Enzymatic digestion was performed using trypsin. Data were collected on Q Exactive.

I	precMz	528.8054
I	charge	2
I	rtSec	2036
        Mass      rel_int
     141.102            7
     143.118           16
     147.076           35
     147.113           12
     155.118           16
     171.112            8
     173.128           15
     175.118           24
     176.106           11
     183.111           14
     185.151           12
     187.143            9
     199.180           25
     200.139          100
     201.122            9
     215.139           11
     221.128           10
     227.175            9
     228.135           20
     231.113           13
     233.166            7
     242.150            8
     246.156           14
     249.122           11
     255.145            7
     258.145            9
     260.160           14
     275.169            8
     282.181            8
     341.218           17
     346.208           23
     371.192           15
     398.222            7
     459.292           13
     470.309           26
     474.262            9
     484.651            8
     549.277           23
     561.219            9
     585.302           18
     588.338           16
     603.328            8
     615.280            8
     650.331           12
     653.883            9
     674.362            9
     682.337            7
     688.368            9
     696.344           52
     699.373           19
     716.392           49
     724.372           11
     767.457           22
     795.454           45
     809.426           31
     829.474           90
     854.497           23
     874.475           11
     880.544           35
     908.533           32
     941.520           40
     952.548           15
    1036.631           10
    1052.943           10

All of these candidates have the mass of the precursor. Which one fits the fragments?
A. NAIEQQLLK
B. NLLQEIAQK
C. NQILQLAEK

Answer B: NLLQEIAQK. Per candidate, the matched b and y ions number 1 for A, 9 for B and 2 for C.

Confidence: 0.99
Peak labels:
147.11	y1
275.17	y2
346.21	y3
459.29	y4
588.34	y5
716.39	y6
829.47	y7
228.14	b2
341.22	b3
258.15	y2-NH3
699.37	y6-NH3
200.14	a2
371.19	LQE internal